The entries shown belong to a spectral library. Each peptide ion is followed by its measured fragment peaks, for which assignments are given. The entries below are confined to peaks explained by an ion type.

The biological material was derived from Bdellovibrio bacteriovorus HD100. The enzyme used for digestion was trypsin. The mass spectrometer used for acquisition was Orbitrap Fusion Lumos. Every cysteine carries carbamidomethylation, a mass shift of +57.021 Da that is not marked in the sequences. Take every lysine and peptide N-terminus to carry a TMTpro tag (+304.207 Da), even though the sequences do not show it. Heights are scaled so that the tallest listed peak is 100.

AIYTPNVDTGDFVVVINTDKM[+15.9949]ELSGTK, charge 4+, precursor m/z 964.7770
212.102=10 PN internal,217.081=4 DT internal,274.102=5 DTG internal,305.215=6 cleaved tag,311.170=10 PNV internal,376.250=20 b1,389.129=9 DTGD internal,426.197=18 PNVD internal,
451.319=14 y1,489.334=20 b2,552.366=6 y2,609.385=15 y3,652.397=29 b3,696.418=27 y4,727.447=5 y8-CH4SO^2+,735.433=6 b4-H2O,
753.443=100 b4,759.444=9 y8^2+,816.959=7 y9^2+,835.479=5 y10-CH4SO^2+,867.479=7 y10^2+,892.501=16 y11-CH4SO^2+,924.501=19 y11^2+,949.046=13 y12-CH4SO^2+,
981.043=16 y12^2+,1021.573=5 y13-H2O^2+,1030.578=23 y13^2+,1048.112=12 y14-CH4SO^2+,1063.610=30 b7,1080.112=18 y14^2+,1129.651=6 y15^2+,1178.630=13 b8,
1279.681=3 b9,1451.730=8 b11
Confidence: near certain

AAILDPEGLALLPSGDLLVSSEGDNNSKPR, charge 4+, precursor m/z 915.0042
227.102=10 PE internal,272.171=8 y2,284.123=37 PEG internal,342.129=4 DPE internal,357.140=21 PSGD internal,399.149=5 DPEG internal,447.287=7 b2,468.244=7 PEGLA internal,
470.222=8 PSGDL internal,560.370=18 b3,583.306=16 PSGDLL internal,673.457=27 b4,726.038=7 y18^3+,747.872=18 y11^2+,788.481=100 b5,797.410=10 y12^2+,
853.946=7 y13^2+,910.486=8 y14^2+,996.521=5 y16^2+,997.016=7 y16^2+ M+1,1019.585=10 y6,1071.601=37 b8,1080.054=8 y18-NH3^2+,1088.558=86 y18^2+,
1145.102=15 y19^2+,1191.637=9 y8,1237.163=4 y21^2+,1255.729=6 b10,1407.725=5 y10,1494.739=20 y11,1593.814=11 y12
Confidence: near certain

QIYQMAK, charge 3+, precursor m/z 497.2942
136.075=48 imm Y,261.681=3 y2^2+,292.129=6 YQ internal,305.214=21 cleaved tag,405.278=8 a1,433.272=73 b1,451.319=49 y1,518.361=14 a2,
522.356=43 y2,546.356=100 b2,653.395=24 y3,709.419=30 b3,764.431=7 y4-NH3,781.452=7 y4,837.475=15 b4
Confidence: near certain